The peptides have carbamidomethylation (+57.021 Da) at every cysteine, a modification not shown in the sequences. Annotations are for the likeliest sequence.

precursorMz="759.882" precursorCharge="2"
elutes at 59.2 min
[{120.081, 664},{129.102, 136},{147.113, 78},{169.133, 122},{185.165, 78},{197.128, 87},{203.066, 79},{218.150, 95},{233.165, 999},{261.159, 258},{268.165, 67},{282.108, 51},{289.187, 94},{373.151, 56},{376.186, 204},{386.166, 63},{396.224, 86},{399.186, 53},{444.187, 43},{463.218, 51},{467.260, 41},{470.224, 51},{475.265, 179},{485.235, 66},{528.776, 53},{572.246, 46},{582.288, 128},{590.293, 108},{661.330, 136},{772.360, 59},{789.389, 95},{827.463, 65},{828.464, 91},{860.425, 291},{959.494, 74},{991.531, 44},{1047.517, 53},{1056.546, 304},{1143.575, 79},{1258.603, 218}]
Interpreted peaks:
y1 +K 147.113
y2 +A 218.150
y3 +A 289.187
y4 +W 475.265
y5 +D 590.293
y6 +A 661.330
y7 +Q 789.389
y8 +A 860.425
y9 +V 959.494
y10 +P 1056.546
y10^2+ 528.776
y11 +S 1143.575
y12 +N(+0.98) 1258.603
b2 +FI 261.159
b3 +N(+0.98) 376.186
b4 +S 463.218
y1-H2O 129.102
y7-NH3 772.360
a2 233.165
int. PV-CO 169.133
int. PV 197.128
int. N(+0.98)S 203.066
int. PVA 268.165
int. ADW 373.151
int. AQAD 386.166
int. PVAQ 396.224
int. N(+0.98)SPV 399.186
int. ADWA 444.187
int. PVAQA 467.260
int. PVAQAD 582.288
imm F 120.081
Best match: FIN(+0.98)SPVAQADWAAK (high, 99%)
Mods: deamidation on N3 | Elemental formula: C70H103N17O21 | Calculated mass: 1517.7514 Da | Bonds covered: 12 of 13 | Protein: Myosin-11 (MYH11, P35749) | Residues: 20-33 | Organism: Homo sapiens | Precursor neutral mass: 1517.749 Da | Residues whose order the peaks leave open: F1-I2

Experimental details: Sample: Homo sapiens. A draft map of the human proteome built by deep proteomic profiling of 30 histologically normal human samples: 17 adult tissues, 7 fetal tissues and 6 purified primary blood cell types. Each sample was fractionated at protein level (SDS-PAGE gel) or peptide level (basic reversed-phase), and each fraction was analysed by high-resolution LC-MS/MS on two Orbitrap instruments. Fragmentation: HCD.